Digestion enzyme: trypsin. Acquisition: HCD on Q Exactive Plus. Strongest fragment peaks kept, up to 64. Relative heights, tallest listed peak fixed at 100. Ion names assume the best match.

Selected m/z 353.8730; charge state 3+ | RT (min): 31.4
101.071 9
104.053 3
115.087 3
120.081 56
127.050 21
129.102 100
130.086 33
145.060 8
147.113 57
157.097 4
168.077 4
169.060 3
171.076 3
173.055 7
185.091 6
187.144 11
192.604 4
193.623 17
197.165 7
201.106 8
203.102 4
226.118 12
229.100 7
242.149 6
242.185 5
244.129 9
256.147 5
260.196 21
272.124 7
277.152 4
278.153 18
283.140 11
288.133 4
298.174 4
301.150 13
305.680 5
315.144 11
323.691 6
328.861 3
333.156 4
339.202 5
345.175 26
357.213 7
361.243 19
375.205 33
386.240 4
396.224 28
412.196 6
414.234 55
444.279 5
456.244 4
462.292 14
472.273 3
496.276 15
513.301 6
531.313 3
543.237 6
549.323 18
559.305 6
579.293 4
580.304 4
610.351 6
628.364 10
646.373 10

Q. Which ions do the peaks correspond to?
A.
y1+ +K: 147.113
y2+ +L: 260.196
y3+ +T: 361.243
y4+ +T: 462.292
y5+ +S: 549.323
y6+ +P: 646.373
y6++: 323.691
y8++ +KL: 444.279
b2+ +GD: 173.055
b3+ +K: 301.150
b4+ +L: 414.234
b5++ +P: 256.147
y1-H2O+: 129.102
y1-NH3+: 130.086
y2-H2O+: 242.185
y5-H2O+: 531.313
y6-H2O+: 628.364
b3-H2O+: 283.140
b4-H2O+: 396.224
b6-H2O+: 580.304
a2+: 145.060
a4+: 386.240
int(LPS): 298.174
int(DKL): 357.213

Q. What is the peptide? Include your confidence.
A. GDKLPSTTLK (very high)

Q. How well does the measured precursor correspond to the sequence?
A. With a calculated m/z of 353.8730, the error comes to 0.0 ppm.

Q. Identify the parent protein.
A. thioredoxin-dependent peroxiredoxin (AXG93_4368s2330, A0A176VZF9), residues 72 to 81.

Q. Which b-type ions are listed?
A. b2, b3, b4 and b5.

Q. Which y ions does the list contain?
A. y1, y2, y3, y4, y5, y6 and y8.